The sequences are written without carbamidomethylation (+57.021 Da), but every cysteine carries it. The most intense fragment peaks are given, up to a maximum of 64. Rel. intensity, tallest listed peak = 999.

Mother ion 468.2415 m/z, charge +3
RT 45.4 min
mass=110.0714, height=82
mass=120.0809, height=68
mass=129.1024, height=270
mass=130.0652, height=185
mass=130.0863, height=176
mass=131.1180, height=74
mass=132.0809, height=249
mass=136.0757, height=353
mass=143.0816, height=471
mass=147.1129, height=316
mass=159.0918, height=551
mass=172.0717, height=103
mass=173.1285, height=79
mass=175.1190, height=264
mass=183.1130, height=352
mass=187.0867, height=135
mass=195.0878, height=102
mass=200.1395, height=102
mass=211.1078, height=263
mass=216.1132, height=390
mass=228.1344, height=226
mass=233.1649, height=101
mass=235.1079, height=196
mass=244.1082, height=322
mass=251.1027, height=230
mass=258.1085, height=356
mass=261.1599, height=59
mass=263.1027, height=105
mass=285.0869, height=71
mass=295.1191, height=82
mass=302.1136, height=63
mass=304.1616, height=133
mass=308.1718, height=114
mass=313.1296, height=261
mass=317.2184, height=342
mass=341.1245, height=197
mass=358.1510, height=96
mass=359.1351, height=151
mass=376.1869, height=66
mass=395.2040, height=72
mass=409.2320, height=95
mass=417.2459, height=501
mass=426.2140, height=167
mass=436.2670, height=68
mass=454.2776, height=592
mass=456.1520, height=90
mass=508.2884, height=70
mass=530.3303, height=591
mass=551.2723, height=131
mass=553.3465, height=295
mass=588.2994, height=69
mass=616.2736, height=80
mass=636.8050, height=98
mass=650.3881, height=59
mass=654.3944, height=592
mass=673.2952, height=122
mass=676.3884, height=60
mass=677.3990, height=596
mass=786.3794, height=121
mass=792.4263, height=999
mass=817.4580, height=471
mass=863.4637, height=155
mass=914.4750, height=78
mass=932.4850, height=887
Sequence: LNGWDYTVHGIK (prob. 0.99)
Mods: none; Theoretical neutral mass: 1401.7041 Da; Precursor mass error: -1.0 ppm; Matched intensity: 44%; Backbone bonds with an ion: 8 of 11; Source protein: Bacteriophage Mx8 p63 C-terminal domain-containing protein (SMUL_1796, A0AA86ALX3); Location: 195-206
Fragment matches: 110.0714 (immonium H), 129.1024 (y1-H2O), 130.0863 (y1-NH3), 136.0757 (immonium Y), 147.1129 (y1), 159.0918 (immonium W), 200.1395 (a2), 211.1078 (b2-NH3), 228.1344 (b2), 308.1718 (internal HGI), 317.2184 (y3), 358.1510 (internal NGW), 359.1351 (internal GWD), 395.2040 (internal TVHG), 409.2320 (y7++), 436.2670 (y4-H2O), 454.2776 (y4), 551.2723 (y9-NH3++), 553.3465 (y5), 588.2994 (y10++), 636.8050 (y11-NH3++), 654.3944 (y6), 817.4580 (y7), 914.4750 (y8-H2O), 932.4850 (y8)
Likely co-fragmented peptide: AADFLLER [z=2] - 143.0816 (b2), 175.1190 (y1), 258.1085 (b3), 304.1616 (y2), 417.2459 (y3), 530.3303 (y4), 677.3990 (y5), 792.4263 (y6), 863.4637 (y7)

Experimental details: The study covers Sulfurospirillum multivorans and Sulfurospirillum cavolei NBRC 109482. Sample details: material: cells; extract: crude extract, short SDS gel cleanup. Digestion of the proteins employed trypsin. MS2 spectra: HCD, acquired on Orbitrap Fusion.